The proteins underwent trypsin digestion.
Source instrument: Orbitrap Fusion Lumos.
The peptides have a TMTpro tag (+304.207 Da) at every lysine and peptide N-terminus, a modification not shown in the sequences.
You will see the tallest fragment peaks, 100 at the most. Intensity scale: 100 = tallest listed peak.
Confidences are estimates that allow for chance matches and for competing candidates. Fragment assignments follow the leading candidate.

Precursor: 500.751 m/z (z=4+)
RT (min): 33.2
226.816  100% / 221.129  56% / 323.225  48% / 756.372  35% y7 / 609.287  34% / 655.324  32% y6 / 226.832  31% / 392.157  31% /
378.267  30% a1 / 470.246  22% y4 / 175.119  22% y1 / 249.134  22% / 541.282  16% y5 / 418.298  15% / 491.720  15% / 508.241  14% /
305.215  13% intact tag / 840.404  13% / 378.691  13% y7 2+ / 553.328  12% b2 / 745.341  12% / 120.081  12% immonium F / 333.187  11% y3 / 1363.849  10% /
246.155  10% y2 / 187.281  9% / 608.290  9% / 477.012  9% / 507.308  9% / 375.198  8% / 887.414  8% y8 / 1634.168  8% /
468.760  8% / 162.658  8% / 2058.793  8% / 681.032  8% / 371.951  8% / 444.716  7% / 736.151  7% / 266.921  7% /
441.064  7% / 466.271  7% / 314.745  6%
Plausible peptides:
1. TFTTQETMTNAHSAR (confidence 99%)
PTMs: only the fixed ones; Theoretical neutral mass: 1998.9754 Da; Bond coverage: 9 of 14; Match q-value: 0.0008